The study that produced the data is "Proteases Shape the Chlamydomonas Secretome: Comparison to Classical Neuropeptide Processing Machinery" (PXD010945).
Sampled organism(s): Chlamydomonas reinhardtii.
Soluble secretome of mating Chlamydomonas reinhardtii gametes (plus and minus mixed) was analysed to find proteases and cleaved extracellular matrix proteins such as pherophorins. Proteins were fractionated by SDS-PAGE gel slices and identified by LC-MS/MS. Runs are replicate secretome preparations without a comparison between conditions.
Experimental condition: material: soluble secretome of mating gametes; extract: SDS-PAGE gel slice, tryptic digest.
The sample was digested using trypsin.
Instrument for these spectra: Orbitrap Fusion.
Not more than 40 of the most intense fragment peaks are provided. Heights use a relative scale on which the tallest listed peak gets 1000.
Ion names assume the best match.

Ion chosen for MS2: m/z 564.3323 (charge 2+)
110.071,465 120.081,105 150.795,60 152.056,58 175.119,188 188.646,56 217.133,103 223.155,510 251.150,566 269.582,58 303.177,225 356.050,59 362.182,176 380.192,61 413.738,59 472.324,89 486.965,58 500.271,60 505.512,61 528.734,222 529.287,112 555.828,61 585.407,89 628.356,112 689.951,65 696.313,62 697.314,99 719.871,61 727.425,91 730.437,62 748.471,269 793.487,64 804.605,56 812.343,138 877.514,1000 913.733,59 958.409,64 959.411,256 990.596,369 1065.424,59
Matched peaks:
mz,ion
110.071,H immonium
175.119,y1
223.155,a2
251.150,b2
362.182,b3-H2O
380.192,b3
472.324,y4
585.407,y5
748.471,y6
877.514,y7
990.596,y8
Proposed peptide: HLEYIALLR
Confidence: 0.99
PTMs: none | Formula: C53H86N14O13 | Precursor mass error: +0.1 ppm | Explained intensity: 59% | Cleavages seen: 6 of 8 | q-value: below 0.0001 | Precursor neutral mass: 1126.650 Da | Order not fixed by the main ion series: A6-L8